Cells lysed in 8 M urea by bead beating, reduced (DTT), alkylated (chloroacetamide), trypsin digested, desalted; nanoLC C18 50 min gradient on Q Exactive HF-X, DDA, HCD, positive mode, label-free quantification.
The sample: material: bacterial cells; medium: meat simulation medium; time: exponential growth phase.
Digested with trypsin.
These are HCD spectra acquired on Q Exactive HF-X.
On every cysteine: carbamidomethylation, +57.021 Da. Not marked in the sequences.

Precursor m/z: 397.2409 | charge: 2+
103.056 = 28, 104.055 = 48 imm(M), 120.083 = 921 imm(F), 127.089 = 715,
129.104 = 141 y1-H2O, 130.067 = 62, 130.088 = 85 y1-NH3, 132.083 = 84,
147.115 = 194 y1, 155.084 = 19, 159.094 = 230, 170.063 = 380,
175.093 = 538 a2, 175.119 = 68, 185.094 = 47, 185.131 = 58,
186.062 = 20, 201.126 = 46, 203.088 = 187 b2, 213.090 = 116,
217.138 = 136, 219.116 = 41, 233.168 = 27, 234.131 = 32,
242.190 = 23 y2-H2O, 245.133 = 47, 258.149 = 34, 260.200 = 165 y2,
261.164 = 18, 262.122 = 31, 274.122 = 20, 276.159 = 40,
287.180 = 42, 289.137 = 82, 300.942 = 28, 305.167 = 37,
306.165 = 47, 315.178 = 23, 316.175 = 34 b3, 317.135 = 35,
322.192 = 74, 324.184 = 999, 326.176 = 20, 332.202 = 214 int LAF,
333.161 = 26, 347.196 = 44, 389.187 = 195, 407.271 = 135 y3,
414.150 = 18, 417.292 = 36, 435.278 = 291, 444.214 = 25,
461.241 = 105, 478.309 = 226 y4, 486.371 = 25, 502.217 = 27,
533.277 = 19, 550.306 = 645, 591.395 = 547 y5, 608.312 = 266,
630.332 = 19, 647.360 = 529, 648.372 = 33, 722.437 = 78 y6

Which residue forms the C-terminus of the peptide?
It is lysine (K).

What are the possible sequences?
AMLAFLK (prob. 0.99)

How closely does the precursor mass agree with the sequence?
Calculated m/z 397.2357 implies an error of +13.2 ppm.

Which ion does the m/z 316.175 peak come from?
Ion: b3. m/z: 316.175. Corresponds to the first 3 residues (AML), charge 1+.